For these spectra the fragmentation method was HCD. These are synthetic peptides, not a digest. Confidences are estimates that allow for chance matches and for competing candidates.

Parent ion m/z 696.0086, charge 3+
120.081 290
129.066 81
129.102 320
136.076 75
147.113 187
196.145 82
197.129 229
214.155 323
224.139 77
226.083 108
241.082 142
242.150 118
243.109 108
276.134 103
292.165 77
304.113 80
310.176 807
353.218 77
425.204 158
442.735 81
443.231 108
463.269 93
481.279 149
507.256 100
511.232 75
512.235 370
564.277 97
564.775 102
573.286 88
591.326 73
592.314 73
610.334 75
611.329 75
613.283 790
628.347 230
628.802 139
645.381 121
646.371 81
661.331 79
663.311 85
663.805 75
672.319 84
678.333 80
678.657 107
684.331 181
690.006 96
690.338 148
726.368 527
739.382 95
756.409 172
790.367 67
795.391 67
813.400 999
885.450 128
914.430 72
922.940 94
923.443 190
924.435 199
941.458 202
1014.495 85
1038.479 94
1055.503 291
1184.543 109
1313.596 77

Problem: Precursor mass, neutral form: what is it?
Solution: Subtract 1.00728 from the m/z and multiply the result by 3: 2085.004 Da.

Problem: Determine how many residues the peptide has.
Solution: 17 residues long.

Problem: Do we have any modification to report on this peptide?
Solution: No.

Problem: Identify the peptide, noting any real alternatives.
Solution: QIKQFQEENQSLTSDYK, very strong, 99%

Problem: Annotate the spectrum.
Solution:
147.113  y1
310.176  y2
425.204  y3
512.235  y4
613.283  y5
726.368  y6
813.400  y7
941.458  y8
1055.503  y9
1184.543  y10
1313.596  y11
922.940  y15²⁺
242.150  b2
573.286  b9²⁺
129.102  y1-H2O
292.165  y2-H2O
795.391  y7-H2O
923.443  y8-H2O
924.435  y8-NH3
1038.479  y9-NH3
914.430  y15-NH3²⁺
224.139  b2-H2O
353.218  b3-NH3
481.279  b4-NH3
628.347  b5-NH3
756.409  b6-NH3
885.450  b7-NH3
442.735  b7-H2O²⁺
443.231  b7-NH3²⁺
1014.495  b8-NH3
507.256  b8-H2O²⁺
564.277  b9-H2O²⁺
564.775  b9-NH3²⁺
628.802  b10-NH3²⁺
672.319  b11-NH3²⁺
214.155  a2
690.006  parent-H2O³⁺
690.338  parent-NH3³⁺
243.109  int NQ
276.134  int QF
304.113  int TSD
120.081  imm. F
136.076  imm. Y